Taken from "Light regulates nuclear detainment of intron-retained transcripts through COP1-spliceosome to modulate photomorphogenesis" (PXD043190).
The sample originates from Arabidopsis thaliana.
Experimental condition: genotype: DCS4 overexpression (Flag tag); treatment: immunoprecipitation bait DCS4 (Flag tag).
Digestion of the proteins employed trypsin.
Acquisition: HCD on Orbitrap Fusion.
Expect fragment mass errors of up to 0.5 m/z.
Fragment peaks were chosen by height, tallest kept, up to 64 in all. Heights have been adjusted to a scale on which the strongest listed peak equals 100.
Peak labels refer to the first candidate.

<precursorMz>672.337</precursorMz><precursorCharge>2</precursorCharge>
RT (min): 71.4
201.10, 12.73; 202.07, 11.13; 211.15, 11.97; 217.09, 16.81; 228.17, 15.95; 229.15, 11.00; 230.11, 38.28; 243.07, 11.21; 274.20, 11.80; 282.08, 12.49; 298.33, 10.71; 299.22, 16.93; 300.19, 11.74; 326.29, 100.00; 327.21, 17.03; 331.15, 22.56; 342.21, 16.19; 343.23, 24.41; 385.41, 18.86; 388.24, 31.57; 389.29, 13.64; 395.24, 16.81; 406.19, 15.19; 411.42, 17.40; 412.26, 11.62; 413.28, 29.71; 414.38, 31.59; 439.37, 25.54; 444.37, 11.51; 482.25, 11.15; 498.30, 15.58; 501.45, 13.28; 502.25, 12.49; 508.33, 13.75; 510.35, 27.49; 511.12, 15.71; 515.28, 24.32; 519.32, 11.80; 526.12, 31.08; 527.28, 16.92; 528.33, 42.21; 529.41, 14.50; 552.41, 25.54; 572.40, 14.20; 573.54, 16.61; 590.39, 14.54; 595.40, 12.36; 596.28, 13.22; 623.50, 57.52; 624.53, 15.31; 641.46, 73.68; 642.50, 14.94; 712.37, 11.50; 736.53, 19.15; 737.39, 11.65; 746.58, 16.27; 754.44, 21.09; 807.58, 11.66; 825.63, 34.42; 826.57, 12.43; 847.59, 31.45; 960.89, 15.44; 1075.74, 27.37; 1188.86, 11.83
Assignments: {"406.19": "y4", "519.32": "y5 +I", "590.39": "y6 +A", "300.19": "b3 +DSP", "413.28": "b4 +L", "528.33": "b5 +D", "641.46": "b6 +I", "754.44": "b7 +I", "825.63": "b8 +A", "274.20": "y3-H2O", "388.24": "y4-H2O", "572.40": "y6-H2O", "395.24": "b4-H2O", "510.35": "b5-H2O", "736.53": "b7-H2O", "807.58": "b8-H2O", "529.41": "b5 isotope", "642.50": "b6 isotope", "737.39": "b7-H2O isotope", "826.57": "b8 isotope"}
Proposed peptide: DSPLDIIAINDTG
Chance of being right: 0.99
Explained intensity: 33%; Bond coverage: 7 of 12; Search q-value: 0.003; Termini: one end was not made by the enzyme; Order taken from the database: D1-P3, N10-G13